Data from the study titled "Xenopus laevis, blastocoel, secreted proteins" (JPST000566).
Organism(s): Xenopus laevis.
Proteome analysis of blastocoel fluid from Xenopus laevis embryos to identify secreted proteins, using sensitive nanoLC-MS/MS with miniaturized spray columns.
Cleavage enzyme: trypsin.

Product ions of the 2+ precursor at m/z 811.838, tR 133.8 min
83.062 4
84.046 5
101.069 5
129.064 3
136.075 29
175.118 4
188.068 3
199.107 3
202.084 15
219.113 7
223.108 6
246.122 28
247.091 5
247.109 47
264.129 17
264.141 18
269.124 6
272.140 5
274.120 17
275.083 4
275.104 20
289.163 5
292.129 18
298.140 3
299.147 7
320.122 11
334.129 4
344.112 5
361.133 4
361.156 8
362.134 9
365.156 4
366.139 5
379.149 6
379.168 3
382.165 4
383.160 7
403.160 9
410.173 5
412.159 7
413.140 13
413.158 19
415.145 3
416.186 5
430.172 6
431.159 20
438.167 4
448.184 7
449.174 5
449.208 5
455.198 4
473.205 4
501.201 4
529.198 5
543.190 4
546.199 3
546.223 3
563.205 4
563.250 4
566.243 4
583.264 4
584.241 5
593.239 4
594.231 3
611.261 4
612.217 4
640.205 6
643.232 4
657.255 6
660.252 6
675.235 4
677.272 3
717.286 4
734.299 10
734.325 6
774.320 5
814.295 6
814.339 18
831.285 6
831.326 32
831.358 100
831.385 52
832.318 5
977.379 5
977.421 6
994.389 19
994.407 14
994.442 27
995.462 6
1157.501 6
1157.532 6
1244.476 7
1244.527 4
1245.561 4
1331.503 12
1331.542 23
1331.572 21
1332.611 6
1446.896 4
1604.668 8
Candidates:
#1 QYSSYYPGNNC(cam)NR - firm
Theoretical neutral mass: 1621.6580 Da
Explained intensity: 41%
Measured neutral mass: 1621.661 Da
Residues whose order the peaks leave open: Q1-Y2
Identified fragments:
84.046  immonium Q-NH3
101.069  a1
136.075  immonium Y
175.118  y1
264.129  a2
269.124  int. PGN
272.140  y2-NH3
274.120  b2-H2O
275.104  b2-NH3
289.163  y2
292.129  b2
361.156  b3-H2O
362.134  b3-NH3
379.168  b3
416.186  y7^2+
448.184  b4-H2O
449.174  b4-NH3
449.208  y3
501.201  int. YSSY
546.199  y4-NH3
563.250  y4
611.261  b5-H2O
612.217  b5-NH3
657.255  y11-H2O^2+
660.252  y5-NH3
677.272  y5
717.286  y6-NH3
734.299  y6
774.320  b6-H2O
814.339  y7-NH3
831.358  y7
977.379  y8-NH3
994.407  y8
1157.501  y9
1244.527  y10
1331.542  y11